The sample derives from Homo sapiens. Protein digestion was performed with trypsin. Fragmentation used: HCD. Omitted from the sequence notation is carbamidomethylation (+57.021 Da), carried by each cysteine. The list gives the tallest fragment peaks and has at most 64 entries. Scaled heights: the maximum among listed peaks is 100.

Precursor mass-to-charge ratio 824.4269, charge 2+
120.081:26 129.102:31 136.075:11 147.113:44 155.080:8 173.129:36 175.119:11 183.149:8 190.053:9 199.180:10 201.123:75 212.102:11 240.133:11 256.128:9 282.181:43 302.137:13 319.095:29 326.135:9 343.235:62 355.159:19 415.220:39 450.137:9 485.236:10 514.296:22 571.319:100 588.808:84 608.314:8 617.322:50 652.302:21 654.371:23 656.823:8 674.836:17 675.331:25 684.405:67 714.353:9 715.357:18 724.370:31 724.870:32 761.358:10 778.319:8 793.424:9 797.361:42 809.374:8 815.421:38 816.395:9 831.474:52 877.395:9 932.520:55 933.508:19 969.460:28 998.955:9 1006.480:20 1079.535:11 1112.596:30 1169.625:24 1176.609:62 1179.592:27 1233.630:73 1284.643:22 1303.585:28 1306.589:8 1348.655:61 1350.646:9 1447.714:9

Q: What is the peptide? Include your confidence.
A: LSVDGPM(+15.99)TFLGGNPVK 99%

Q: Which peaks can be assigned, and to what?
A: y1 = 147.113 | y3 = 343.235 | y5 = 514.296 | y6 = 571.319 | y7 = 684.405 | y8 = 831.474 | y9 = 932.520 | y11 = 1176.609 | y11^2 = 588.808 | y12 = 1233.630 | y12^2 = 617.322 | y13 = 1348.655 | y13^2 = 674.836 | y14 = 1447.714 | y14^2 = 724.370 | b2 = 201.123 | b4 = 415.220 | y1-H2O = 129.102 | y12-CH4SO = 1169.625 | y12-H2O^2 = 608.314 | y14-H2O^2 = 715.357 | b3-H2O = 282.181 | a2 = 173.129 | parent-H2O^2 = 815.421 | internal GP = 155.080 | internal NP = 212.102 | internal SVD = 302.137 | Imm-F = 120.081 | y14^2 iso1 = 724.870

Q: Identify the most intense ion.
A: m/z: 571.319 | Ion: y6 | Description: the last 6 residues (GGNPVK), charge 1+

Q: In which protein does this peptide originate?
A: Sal-like protein 1 (SALL1, Q9NSC2), residues 1197 to 1212.

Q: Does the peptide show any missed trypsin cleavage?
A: Missed sites: 0.